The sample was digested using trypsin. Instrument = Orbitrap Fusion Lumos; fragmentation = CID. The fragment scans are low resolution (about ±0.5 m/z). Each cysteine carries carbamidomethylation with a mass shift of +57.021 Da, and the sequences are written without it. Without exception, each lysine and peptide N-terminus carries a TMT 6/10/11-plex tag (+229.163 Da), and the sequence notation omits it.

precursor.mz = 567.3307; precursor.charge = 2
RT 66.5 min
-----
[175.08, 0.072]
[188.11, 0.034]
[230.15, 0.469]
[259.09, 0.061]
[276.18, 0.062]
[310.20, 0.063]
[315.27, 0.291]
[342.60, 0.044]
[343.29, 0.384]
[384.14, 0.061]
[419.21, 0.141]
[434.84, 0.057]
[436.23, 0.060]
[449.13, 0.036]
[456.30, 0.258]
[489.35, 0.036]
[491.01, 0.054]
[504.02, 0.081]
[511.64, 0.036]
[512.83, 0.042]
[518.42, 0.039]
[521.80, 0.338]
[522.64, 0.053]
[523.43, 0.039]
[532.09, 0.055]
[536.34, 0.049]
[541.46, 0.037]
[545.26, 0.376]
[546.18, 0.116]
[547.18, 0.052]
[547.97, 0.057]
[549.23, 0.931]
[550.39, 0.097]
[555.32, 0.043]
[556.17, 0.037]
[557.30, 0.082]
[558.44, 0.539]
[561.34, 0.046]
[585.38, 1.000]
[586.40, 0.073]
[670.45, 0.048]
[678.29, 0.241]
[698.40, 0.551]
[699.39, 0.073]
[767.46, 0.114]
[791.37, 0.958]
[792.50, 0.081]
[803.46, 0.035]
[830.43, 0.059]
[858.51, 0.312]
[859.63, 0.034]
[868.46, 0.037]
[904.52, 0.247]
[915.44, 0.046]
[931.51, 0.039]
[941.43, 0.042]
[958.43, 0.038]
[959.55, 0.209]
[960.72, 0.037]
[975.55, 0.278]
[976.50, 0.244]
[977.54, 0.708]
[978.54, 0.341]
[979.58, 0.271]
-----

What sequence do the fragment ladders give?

Precursor at m/z 567.3307 and 2+, hence neutral mass 1132.647 Da.

y ions in order from the C-terminus, measured from water plus a proton (19.018):
y1 175.08: +156.06 = R
y2 276.18: +101.10 = T
y3 436.23: +160.05 = C(+57.02)
y4 549.23: +113.00 = L/I
y5 678.29: +129.06 = E
y6 791.37: +113.08 = L/I
How far from the last y ion to MH+? 342.28 = L/I with the terminal +229.16

Take a proton (1.007) as the start and read the b series from the N-terminus:
b1 343.29: +342.28 = L/I with the terminal +229.16
b2 456.30: +113.01 = L/I
b3 585.38: +129.08 = E
b4 698.40: +113.02 = L/I
b5 858.51: +160.11 = C(+57.02)
b6 959.55: +101.04 = T
From the last b ion to the whole peptide (MH+ - H2O): 156.09 = R

With a calculated mass of 1132.648 Da, ILEICTR is the matched peptide. The mass differences alone cannot distinguish L from I.

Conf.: 99%
Matched peaks:
175.08,y1
259.09,y2-17
276.18,y2
315.27,a1
343.29,b1
419.21,y3-17
436.23,y3
456.30,b2
549.23,y4
550.39,y4 M+1
557.30,a3
558.44,precursor-18(2+)
585.38,b3
586.40,b3 M+1
670.45,a4
678.29,y5
698.40,b4
699.39,b4 M+1
791.37,y6
792.50,y6 M+1
830.43,a5
858.51,b5
859.63,b5 M+1
931.51,a6
941.43,b6-18
959.55,b6
960.72,b6 M+1